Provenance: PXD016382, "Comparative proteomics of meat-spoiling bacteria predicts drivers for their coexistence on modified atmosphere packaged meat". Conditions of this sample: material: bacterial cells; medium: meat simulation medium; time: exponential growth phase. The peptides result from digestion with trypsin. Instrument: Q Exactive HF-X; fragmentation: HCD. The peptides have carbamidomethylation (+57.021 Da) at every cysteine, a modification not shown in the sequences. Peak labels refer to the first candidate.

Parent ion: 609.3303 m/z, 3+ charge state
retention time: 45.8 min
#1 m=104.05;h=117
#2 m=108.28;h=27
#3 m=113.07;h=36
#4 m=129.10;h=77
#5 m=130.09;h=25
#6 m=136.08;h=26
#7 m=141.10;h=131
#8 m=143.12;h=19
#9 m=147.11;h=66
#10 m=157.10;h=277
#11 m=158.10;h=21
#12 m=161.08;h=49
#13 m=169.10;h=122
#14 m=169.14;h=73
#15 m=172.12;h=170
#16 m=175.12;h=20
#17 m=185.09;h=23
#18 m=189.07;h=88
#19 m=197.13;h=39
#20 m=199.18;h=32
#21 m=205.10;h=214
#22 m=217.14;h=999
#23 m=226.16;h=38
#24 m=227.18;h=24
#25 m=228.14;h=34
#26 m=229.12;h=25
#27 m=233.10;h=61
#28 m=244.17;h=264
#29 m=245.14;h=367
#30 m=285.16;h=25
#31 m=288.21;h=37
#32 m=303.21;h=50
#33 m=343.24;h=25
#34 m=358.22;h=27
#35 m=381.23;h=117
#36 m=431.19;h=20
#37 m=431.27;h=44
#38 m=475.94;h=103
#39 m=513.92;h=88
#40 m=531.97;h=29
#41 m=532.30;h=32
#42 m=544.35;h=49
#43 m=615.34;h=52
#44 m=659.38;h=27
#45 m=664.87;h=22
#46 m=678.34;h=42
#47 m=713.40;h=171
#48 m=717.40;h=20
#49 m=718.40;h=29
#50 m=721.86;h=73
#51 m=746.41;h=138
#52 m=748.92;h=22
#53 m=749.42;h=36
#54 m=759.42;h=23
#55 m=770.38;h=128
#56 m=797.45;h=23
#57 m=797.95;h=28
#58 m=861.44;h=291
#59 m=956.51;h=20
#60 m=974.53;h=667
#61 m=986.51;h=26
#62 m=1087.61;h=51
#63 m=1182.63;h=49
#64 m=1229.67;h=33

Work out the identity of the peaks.
147.11 y(1); 244.17 y(2); 343.24 y(3); 1229.67 y(11); 615.34 y(11)++; 664.87 y(12)++; 713.40 y(13)++; 748.92 y(14)++; 797.45 y(15)++; 531.97 y(15)+++; 233.10 b(2); 129.10 y(1)-H2O; 130.09 y(1)-NH3; 226.16 y(2)-H2O; 205.10 a(2); 104.05 M immonium; 136.08 Y immonium; 532.30 y(15)+++ isotope; 749.42 y(14)++ isotope; 797.95 y(15)++ isotope

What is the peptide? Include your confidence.
TMPAPVGEYSHVTIVPK
Match confidence: 0.99
Other contenders: none
Looks chimeric with: MILDSDIQGVK, 2+, precursor 609.83. Ions: 245.14 b(2); 303.21 y(3); 358.22 b(3); 431.27 y(4); 544.35 y(5); 659.38 y(6); 746.41 y(7); 861.44 y(8); 974.53 y(9); 1087.61 y(10)